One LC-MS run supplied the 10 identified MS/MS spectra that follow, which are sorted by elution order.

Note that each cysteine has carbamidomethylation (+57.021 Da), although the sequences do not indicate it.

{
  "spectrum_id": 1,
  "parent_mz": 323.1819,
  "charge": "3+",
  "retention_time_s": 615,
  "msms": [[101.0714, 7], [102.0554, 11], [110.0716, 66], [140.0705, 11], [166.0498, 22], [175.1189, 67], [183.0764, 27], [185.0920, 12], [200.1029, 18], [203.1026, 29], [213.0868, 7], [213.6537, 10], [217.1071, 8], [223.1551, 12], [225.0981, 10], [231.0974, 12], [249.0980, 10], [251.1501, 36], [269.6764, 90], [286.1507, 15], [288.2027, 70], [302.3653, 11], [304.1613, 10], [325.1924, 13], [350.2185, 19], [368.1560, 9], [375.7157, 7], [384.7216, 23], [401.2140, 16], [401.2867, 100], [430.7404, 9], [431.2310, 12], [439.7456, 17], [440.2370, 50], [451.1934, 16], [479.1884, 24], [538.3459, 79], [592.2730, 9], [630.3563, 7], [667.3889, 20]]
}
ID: AQTEHLIR
Posterior probability: 0.99
Observed mass: 966.524 Da
Ion assignments:
immonium Q	101.07
immonium E	102.06
immonium H	110.07
y1	175.12
b2-NH3	183.08
b2	200.10
int TE-CO	203.10
int TE-H2O	213.09
int HL-CO	223.16
int TE	231.10
int HL	251.15
y4++	269.68
y2	288.20
y5-H2O++	325.19
int TEH	368.16
y6-H2O++	375.72
y6++	384.72
y3	401.29
y7-H2O++	439.75
y7-NH3++	440.24
y4	538.35
y5	667.39

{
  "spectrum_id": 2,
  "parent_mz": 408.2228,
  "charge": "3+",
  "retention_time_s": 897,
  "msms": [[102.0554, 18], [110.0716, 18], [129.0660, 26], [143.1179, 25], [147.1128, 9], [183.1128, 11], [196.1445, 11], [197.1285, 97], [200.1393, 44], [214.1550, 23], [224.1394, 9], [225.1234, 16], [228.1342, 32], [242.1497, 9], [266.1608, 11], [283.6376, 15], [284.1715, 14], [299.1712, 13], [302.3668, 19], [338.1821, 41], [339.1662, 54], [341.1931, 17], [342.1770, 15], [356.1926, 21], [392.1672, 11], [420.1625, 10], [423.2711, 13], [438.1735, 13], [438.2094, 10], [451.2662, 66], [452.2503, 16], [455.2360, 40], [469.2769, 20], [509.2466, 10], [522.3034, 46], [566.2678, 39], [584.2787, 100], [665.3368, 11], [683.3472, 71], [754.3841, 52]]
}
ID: QINLAVENGHK
Posterior probability: 0.99
Observed mass: 1221.647 Da
Ion assignments:
immonium E	102.06
immonium H	110.07
y1	147.11
int IN-CO	200.14
a2	214.16
b2-H2O	224.14
b2-NH3	225.12
int IN	228.13
b2	242.15
y2-H2O	266.16
y5-H2O++	283.64
y2	284.17
int NLA	299.17
b3-H2O	338.18
b3-NH3	339.17
y3	341.19
y6++	342.18
b3	356.19
int ENGH	438.17
y4-NH3	438.21
b4-H2O	451.27
b4-NH3	452.25
y4	455.24
b4	469.28
b5-H2O	522.30
y5-H2O	566.27
y5	584.28
y6-H2O	665.34
y6	683.35
y7	754.38

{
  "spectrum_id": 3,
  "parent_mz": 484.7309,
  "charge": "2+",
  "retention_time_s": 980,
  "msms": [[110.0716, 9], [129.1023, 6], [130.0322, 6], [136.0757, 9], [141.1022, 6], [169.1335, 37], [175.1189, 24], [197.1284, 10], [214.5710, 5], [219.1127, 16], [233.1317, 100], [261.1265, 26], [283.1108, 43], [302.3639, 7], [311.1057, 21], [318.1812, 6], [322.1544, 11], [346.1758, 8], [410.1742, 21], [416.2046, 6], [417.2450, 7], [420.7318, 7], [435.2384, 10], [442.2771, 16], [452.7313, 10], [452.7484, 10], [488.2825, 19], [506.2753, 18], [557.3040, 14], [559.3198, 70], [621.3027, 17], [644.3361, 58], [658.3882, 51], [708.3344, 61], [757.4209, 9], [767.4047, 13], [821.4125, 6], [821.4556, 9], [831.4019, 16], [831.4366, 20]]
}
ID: M[Oxidation]LSDALM[Oxidation]R
Posterior probability: 0.99
Observed mass: 967.447 Da
Ion assignments:
y1	175.12
b2-CH4SO	197.13
a2	233.13
b2	261.13
y2	322.15
y3	435.24
y4-CH4SO	442.28
precursor-CH4SO++	452.73
y4	506.28
y5-CH4SO	557.30
y5	621.30
y6-CH4SO	644.34
y6	708.33
y7-CH4SO	757.42
y7	821.41
Looks chimeric with: M[Oxidation]YVAAIER (2+, m/z 484.75): b2 311.11, b3 410.17, y3 417.25, y4 488.28, y5 559.32, y6 658.39, y7 821.46

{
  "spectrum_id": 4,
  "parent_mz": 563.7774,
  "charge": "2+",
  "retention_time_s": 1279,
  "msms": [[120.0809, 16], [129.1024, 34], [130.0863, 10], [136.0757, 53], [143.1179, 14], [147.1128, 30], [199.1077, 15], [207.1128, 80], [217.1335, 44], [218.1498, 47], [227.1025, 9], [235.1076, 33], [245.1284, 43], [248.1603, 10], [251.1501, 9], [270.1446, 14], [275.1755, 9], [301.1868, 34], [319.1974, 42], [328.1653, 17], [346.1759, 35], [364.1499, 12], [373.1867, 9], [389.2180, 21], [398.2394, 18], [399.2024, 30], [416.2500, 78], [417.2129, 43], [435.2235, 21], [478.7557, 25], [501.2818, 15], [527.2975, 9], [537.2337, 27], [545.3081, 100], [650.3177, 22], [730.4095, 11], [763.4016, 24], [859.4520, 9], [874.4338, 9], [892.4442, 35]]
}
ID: AYELICETK
Posterior probability: 0.99
Protein: Co-chaperone protein DjlA (djlA, Q9X772)
Observed mass: 1125.540 Da
Ion assignments:
y1-H2O	129.10
y1-NH3	130.09
immonium Y	136.08
y1	147.11
a2	207.11
b2	235.11
y2	248.16
b3	364.15
y4	537.23
y5	650.32
y6	763.40
y7-H2O	874.43
y7	892.44

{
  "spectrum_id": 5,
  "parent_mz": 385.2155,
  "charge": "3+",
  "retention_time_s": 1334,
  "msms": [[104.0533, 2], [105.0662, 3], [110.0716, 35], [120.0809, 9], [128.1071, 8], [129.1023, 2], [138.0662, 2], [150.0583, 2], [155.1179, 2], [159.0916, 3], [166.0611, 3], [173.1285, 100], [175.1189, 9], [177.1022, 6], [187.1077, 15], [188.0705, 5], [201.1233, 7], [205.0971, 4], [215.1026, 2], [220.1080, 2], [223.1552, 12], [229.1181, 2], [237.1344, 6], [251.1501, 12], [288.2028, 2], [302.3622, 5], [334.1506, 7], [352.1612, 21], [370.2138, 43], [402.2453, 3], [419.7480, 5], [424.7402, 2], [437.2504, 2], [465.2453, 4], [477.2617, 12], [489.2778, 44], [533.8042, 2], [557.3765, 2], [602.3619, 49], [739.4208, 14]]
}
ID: SIDVHISNLR
Posterior probability: 0.99
Protein: CpxR (cpxR, Q7WTV5)
Observed mass: 1152.625 Da
Ion assignments:
immonium H	110.07
a2	173.13
y1	175.12
int DV-CO	187.11
b2	201.12
int DV	215.10
int HI-CO	223.16
int ID	229.12
int VH	237.13
int HI	251.15
y2	288.20
int DVH	352.16
y6++	370.21
y3	402.25
y7++	419.75
int VHIS	437.25
int IDVH	465.25
y8++	477.26
y4	489.28
y9++	533.80
y5	602.36
y6	739.42

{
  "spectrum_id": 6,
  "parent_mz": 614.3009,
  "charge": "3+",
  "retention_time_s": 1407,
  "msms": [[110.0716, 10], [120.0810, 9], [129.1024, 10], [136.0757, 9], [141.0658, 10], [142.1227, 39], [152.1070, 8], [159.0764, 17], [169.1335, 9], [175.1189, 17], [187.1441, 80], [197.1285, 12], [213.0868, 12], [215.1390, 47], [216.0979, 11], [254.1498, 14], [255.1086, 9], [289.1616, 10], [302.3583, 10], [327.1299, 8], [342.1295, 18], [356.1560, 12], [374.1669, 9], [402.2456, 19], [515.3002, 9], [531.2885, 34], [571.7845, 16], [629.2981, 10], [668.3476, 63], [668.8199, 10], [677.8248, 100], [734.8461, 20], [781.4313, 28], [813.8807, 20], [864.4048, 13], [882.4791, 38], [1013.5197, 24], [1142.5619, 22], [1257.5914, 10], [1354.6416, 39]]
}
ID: ITGTNPDEMTLHELNR
Posterior probability: 0.99
Protein: Permease (lptG, A0A128NSS4)
Observed mass: 1839.881 Da
Ion assignments:
immonium H	110.07
int TG-H2O	141.07
int TG	159.08
y1	175.12
a2	187.14
b2-H2O	197.13
int PD	213.09
b2	215.14
int TN	216.10
b3-H2O	254.15
y2	289.16
int NPD	327.13
int PDE	342.13
int TGTN	374.17
y3	402.25
y4	531.29
y9++	571.78
y10++	629.30
y5	668.35
y11-H2O++	668.82
y11++	677.82
y12++	734.85
y6	781.43
y14++	813.88
y15++	864.40
y7	882.48
y8	1013.52
y9	1142.56
y10	1257.59
y11	1354.64

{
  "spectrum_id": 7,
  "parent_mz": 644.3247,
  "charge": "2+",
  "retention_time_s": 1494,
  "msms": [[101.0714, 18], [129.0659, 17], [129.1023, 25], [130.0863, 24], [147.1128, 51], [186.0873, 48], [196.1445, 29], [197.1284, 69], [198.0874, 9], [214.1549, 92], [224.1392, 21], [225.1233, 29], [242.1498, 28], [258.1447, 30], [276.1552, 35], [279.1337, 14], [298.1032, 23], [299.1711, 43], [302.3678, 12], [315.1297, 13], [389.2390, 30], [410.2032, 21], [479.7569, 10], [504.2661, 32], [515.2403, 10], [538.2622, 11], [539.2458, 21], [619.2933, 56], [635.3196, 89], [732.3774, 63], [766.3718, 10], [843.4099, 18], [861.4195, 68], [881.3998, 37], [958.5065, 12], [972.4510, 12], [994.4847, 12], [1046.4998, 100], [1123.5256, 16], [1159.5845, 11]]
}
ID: QLGQELDDIEK
Posterior probability: 0.99
Protein: Type 4 adapter protein IcmW (icmW, Q5ZS31)
Observed mass: 1286.635 Da
Ion assignments:
a1	101.07
y1-H2O	129.10
y1-NH3	130.09
y1	147.11
int GQ	186.09
a2	214.15
b2-H2O	224.14
b2-NH3	225.12
b2	242.15
y2-H2O	258.14
y2	276.16
b3	299.17
int GQE	315.13
y3	389.24
b4-NH3	410.20
y4	504.27
y9-NH3++	515.24
b5-H2O	538.26
b5-NH3	539.25
y5	619.29
precursor-H2O++	635.32
y6	732.38
b7-H2O	766.37
y7-H2O	843.41
y7	861.42
b8-H2O	881.40
y8-NH3	972.45
b9-H2O	994.48
y9	1046.50
b10-H2O	1123.53
y10	1159.58

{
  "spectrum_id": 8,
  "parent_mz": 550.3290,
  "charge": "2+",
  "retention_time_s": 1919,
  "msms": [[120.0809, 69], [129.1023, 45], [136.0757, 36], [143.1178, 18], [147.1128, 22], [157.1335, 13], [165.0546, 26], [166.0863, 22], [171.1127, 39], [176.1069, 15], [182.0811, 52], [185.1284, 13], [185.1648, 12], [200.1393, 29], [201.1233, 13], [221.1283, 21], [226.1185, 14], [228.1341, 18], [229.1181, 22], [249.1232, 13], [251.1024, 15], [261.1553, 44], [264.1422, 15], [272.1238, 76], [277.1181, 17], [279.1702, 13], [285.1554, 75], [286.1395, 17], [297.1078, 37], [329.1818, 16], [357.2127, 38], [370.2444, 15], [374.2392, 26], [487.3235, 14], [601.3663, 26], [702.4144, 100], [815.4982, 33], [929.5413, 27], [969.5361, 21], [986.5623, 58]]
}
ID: LGNLTNLLNK
Posterior probability: 0.99
Observed mass: 1098.643 Da
Ion assignments:
y1-H2O	129.10
a2	143.12
y1	147.11
b2	171.11
int NL-CO	200.14
int NL	228.13
y2	261.16
b3	285.16
int NLT	329.18
y3-NH3	357.21
y3	374.24
y4	487.32
y5	601.37
y6	702.41
y7	815.50
y8	929.54
y9-NH3	969.54
y9	986.56

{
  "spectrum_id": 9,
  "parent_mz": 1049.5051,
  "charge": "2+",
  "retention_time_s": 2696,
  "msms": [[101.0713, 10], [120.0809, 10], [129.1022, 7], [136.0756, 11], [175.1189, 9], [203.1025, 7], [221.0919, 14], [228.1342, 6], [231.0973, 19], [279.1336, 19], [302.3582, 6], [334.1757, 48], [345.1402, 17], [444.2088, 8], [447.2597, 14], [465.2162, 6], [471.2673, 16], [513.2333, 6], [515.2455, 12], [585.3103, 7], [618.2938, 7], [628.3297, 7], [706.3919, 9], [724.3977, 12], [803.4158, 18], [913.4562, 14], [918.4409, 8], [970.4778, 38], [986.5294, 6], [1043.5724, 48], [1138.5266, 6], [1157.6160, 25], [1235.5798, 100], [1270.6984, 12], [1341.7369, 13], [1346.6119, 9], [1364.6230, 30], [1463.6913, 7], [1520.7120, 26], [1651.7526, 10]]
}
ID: GYLLMGVEPGYDFANPAGAR
Posterior probability: 0.99
Observed mass: 2096.996 Da
Ion assignments:
immonium F	120.08
immonium Y	136.08
y1	175.12
b2	221.09
b3	334.18
b4	447.26
y5	471.27
y6	585.31
y12++	618.29
y8	803.42
y9	918.44
y11	1138.53
y12	1235.58
y13-H2O	1346.61
y13	1364.62
y14	1463.69
y15	1520.71
y16	1651.75

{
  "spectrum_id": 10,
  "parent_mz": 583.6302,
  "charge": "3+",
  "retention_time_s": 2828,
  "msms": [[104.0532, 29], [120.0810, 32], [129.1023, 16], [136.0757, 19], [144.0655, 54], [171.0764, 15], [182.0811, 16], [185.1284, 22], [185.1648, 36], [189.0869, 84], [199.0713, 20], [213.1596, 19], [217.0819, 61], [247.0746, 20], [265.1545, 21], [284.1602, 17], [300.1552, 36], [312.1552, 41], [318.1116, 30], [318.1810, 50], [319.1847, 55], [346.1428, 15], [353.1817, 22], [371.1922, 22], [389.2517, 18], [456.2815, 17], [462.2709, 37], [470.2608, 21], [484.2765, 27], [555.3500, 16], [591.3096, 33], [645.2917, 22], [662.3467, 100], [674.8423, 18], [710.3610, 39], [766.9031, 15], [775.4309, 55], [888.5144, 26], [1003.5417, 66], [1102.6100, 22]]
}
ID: DTIADMVDLIASDNKK
Posterior probability: 0.99
Observed mass: 1747.869 Da
Ion assignments:
immonium M	104.05
y1-H2O	129.10
int IA	185.13
a2	189.09
b2-H2O	199.07
b2	217.08
int DM	247.07
int IAD	300.16
b3-H2O	312.16
int ADM	318.11
int DMV	346.14
y3	389.25
y5	591.31
y6	662.35
y12++	674.84
y13++	710.36
y14++	766.90
y7	775.43
y8	888.51
y9	1003.54
y10	1102.61

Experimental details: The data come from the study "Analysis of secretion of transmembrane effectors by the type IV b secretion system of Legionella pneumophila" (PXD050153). Organism of origin: Legionella pneumophila. Digestion protease: trypsin. The mass spectrometer used was Q Exactive, with HCD as the fragmentation method.